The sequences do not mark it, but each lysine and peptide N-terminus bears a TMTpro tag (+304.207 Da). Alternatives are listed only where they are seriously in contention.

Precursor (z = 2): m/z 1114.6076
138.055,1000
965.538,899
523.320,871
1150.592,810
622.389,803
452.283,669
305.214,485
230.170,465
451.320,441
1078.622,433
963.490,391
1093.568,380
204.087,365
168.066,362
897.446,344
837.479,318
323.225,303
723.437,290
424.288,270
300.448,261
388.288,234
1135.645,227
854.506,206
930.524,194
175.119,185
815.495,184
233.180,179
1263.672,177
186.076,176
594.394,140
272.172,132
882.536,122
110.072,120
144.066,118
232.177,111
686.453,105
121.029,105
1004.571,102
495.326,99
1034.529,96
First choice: FAVTNQIGPVKEDSD [secure]
Mods: only the fixed ones
Chemical formula: C86[13C]14H160N20[15N]4O32
Calculated monoisotopic mass: 2227.1982 Da
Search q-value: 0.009
Species: Homo sapiens
Peptide ends: one end was not made by the enzyme
Residues whose order the peaks leave open: P9-V10, E12-D13, S14-D15
Ion assignments:
305.21 tag ion
424.29 a1
452.28 b1
495.33 a2
523.32 b2
594.39 a3
622.39 b3
686.45 internal-GPVK
723.44 b4
837.48 b5
882.54 b11^2
897.45 y5
965.54 b6
1004.57 b13^2
1078.62 b7
1093.57 y7
1135.65 b8
1150.59 y8
1263.67 y9

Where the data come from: Derived from Homo sapiens. Sample conditions: material: left ventricular myocardium. Protease for the digest: trypsin. Acquired on Q Exactive HF-X. Where isotope peaks gave a fragment's charge, it was converted to its singly charged m/z.